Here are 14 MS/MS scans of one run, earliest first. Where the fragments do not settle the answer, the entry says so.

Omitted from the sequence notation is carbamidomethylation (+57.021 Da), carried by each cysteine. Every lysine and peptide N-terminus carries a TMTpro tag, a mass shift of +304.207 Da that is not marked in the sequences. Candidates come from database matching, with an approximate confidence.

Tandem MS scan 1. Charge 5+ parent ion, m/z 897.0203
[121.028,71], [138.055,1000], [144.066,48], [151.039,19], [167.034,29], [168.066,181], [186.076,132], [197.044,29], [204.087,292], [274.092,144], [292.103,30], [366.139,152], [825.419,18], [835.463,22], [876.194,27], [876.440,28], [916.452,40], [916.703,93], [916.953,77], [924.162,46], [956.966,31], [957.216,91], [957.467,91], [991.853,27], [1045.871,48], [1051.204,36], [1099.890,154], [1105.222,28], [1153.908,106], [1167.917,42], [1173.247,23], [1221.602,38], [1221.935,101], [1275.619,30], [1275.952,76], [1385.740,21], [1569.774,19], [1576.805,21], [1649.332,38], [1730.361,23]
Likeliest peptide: not identified

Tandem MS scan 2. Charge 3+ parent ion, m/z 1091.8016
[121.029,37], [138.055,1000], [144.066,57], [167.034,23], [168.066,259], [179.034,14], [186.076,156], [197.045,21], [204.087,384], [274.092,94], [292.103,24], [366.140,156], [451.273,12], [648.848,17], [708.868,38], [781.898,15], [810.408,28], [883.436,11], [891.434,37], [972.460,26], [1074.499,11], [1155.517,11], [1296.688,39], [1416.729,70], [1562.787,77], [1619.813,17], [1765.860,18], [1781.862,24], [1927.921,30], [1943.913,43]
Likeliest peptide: unassigned

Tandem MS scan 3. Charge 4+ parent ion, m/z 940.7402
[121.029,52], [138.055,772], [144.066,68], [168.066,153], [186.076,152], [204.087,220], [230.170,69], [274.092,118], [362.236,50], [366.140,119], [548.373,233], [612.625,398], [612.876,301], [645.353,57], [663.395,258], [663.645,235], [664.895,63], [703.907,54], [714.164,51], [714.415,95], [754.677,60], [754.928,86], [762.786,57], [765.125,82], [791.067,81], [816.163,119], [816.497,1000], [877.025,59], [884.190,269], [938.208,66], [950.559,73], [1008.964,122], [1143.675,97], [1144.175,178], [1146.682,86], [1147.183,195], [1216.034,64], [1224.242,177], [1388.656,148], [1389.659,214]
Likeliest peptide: no confident match

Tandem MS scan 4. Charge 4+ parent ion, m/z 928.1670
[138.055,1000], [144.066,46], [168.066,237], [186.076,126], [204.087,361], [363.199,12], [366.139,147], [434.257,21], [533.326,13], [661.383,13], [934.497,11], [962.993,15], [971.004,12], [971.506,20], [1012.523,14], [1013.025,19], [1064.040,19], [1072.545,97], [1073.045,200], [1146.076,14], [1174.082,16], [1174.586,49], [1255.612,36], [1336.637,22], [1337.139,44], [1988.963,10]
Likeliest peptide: EVQCLSTNQTLSTR plus an N-glycan near 1769 Da; its composition is open, very likely, 90%
Interpreted peaks: {"HexNAc fragment": 138.055, "HexNAc fragment": 144.066, "HexNAc-2H2O": 168.066, "HexNAc-H2O": 186.076, "HexNAc": 204.087, "y3": 363.199, "HexHexNAc": 366.139, "b1": 434.257, "b2": 533.326, "b3": 661.383, "b5": 934.497, "Y0^2": 971.004, "Y0^2 13C": 971.506, "Y1^2": 1072.545, "Y1^2 13C": 1073.045, "Y2^2": 1174.082}

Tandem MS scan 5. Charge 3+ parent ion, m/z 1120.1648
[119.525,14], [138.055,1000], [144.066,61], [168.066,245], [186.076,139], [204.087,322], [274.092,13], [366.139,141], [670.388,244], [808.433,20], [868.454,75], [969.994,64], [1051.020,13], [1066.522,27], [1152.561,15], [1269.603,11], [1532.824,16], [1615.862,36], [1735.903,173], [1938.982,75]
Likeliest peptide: unassigned

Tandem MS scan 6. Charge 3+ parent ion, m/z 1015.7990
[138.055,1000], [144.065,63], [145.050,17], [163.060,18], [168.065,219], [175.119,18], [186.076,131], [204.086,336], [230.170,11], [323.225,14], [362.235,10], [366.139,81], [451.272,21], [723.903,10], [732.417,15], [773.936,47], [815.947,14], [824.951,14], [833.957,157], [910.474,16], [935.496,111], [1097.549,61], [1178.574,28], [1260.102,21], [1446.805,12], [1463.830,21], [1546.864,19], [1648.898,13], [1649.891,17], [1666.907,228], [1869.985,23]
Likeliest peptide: GHTLTLN(HexNAc3Hex6)FTR, very likely, 90%
Formula: C119[13C]7H206N20[15N]2O63
Precursor mass error: -0.5 ppm
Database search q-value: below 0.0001
Source protein: Lysosome-associated membrane glycoprotein 1 (LAMP1, P11279)
Location: 97-106
Protein's organism: Homo sapiens
Residues whose order the peaks leave open: H2-T9
Interpreted peaks: {"HexNAc fragment": 138.055, "HexNAc fragment": 144.065, "HexNAc-2H2O": 168.065, "y1": 175.119, "HexNAc-H2O": 186.076, "HexNAc": 204.086, "b1": 362.235, "HexHexNAc": 366.139, "Y0^2": 732.417, "Y1^2": 833.957, "Y2^2": 935.496, "Y4^2": 1097.549, "Y5^2": 1178.574, "Y0": 1463.830, "Y1": 1666.907, "Y2": 1869.985}

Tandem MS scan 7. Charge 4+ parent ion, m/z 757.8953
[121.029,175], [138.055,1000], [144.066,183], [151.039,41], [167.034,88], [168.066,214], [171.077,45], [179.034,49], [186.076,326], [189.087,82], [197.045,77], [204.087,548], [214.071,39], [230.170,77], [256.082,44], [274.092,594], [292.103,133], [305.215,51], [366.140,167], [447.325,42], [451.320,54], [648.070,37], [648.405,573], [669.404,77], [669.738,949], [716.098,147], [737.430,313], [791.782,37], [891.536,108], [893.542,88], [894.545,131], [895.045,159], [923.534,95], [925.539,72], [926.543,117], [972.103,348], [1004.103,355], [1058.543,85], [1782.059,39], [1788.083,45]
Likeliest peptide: unknown

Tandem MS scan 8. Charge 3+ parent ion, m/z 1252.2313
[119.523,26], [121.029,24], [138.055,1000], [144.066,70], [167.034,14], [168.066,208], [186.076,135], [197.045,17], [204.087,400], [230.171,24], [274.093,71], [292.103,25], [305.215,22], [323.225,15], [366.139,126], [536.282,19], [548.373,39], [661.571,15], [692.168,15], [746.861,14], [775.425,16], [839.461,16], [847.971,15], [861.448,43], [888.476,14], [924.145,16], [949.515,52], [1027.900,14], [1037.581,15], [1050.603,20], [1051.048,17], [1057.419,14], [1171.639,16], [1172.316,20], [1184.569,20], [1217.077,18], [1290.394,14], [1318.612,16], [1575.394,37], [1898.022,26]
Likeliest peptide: ACPLDPATNK, glycosylated (about 2060 Da of glycan, composition uncertain), very likely, 90%
Interpreted peaks: {"HexNAc fragment": 138.055, "HexNAc fragment": 144.066, "HexNAc-2H2O": 168.066, "HexNAc-H2O": 186.076, "HexNAc": 204.087, "NeuAc-H2O": 274.093, "NeuAc": 292.103, "cleaved tag": 305.215, "HexHexNAc": 366.139, "b2": 536.282, "Y0^2": 847.971, "b5": 861.448, "y6": 949.515, "Y2^2": 1051.048, "Y1": 1898.022}

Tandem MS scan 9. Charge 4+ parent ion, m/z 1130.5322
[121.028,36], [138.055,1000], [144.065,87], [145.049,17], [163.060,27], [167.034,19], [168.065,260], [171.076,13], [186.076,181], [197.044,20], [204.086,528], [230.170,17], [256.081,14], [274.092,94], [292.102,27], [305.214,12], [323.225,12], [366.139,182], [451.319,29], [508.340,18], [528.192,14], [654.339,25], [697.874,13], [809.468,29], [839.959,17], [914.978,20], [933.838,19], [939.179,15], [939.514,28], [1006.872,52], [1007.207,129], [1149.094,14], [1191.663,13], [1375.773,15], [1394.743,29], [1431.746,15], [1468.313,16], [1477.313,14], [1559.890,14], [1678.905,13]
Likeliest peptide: unknown

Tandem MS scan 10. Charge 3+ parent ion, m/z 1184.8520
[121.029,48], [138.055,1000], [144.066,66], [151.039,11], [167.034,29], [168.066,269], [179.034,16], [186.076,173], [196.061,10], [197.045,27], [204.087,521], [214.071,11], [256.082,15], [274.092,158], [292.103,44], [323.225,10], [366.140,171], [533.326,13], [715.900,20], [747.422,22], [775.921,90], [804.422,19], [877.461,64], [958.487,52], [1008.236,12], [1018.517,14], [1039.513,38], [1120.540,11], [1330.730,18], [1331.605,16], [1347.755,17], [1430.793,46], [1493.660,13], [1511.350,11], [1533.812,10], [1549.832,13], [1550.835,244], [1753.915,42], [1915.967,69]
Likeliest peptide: LDVDQALN(HexNAc4Hex5NeuAc2)R, very likely, 90%
Formula: C135[13C]7H235N21[15N]2O80
Precursor mass error: +3.9 ppm
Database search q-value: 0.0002
Source protein: Sex hormone-binding globulin (SHBG, P04278)
Location: 373-381
Protein's organism: Homo sapiens
Residues whose order the peaks leave open: L1-D2, V3-D4, Q5-R9
Interpreted peaks: {"HexNAc fragment": 138.055, "HexNAc fragment": 144.066, "HexNAc-2H2O": 168.066, "HexNAc-H2O": 186.076, "HexNAc": 204.087, "NeuAc-H2O": 274.092, "NeuAc": 292.103, "HexHexNAc": 366.140, "b2": 533.326, "b4": 747.422, "Y1^2": 775.921, "Y2^2": 877.461, "Y3^2": 958.487, "Y4^2": 1039.513, "Y5^2": 1120.540, "Y0": 1347.755, "Y1": 1550.835, "Y2": 1753.915, "Y3": 1915.967}

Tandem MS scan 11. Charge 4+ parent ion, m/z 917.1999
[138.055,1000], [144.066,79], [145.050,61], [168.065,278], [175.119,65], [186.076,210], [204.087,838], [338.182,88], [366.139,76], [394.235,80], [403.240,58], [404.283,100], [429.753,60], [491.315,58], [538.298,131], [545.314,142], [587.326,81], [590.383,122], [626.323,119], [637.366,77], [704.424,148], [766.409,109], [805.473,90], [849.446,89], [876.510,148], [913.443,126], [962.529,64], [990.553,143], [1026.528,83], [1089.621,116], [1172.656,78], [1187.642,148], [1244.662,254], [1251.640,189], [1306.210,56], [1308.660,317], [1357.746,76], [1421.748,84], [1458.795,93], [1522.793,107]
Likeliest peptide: unidentified

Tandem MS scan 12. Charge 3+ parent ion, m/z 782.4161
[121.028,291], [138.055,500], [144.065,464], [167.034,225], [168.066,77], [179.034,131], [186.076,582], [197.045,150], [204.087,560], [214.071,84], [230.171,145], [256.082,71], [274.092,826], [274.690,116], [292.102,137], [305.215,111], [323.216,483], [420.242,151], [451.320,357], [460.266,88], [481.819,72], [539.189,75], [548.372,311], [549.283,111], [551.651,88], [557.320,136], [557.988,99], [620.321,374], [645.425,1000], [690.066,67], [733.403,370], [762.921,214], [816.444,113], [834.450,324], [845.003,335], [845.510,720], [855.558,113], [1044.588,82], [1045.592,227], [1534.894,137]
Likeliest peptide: DEAIT(O-HexNAc1Hex1NeuAc1)PLPPK, very likely, 90%
Formula: C90[13C]14H171N15[15N]4O40
Precursor mass error: -0.7 ppm
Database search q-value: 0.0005
Source protein: Mimecan (OGN, P20774)
Location: 76-85
Protein's organism: Homo sapiens
Residues whose order the peaks leave open: P6-L7
Interpreted peaks: {"HexNAc fragment": 138.055, "HexNAc fragment": 144.065, "HexNAc-2H2O": 168.066, "HexNAc-H2O": 186.076, "HexNAc": 204.087, "NeuAc-H2O": 274.092, "y2^2": 274.690, "NeuAc": 292.102, "cleaved tag": 305.215, "y3^2": 323.216, "b1": 420.242, "y1": 451.320, "y2": 548.372, "b2": 549.283, "b3": 620.321, "y3": 645.425, "b4": 733.403, "b5-H2O": 816.444, "b5": 834.450, "Y0^2": 845.003, "y5": 855.558, "b7": 1044.588}

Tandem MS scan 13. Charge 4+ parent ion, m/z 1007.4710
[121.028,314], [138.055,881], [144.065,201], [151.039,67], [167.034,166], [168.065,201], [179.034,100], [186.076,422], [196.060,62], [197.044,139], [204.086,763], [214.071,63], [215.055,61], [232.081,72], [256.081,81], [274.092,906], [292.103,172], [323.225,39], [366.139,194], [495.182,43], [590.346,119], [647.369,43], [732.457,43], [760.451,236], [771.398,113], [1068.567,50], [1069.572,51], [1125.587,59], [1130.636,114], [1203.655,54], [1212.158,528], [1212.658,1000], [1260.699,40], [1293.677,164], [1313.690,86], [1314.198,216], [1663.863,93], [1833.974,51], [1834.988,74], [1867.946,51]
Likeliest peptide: none found

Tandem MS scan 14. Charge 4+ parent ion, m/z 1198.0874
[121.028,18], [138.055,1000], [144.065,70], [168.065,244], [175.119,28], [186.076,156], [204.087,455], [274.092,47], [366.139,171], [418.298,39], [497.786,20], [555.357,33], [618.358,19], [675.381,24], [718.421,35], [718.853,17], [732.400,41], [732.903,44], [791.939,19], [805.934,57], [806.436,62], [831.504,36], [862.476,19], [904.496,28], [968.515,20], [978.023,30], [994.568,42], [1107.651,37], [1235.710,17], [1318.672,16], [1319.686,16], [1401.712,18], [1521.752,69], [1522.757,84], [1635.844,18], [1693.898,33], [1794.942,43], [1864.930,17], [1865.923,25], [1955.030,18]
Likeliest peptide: none found

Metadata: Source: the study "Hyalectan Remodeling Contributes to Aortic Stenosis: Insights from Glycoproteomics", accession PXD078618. The material is from Homo sapiens. The protease here was trypsin. MS instrument: Orbitrap Ascend | fragmentation: HCD.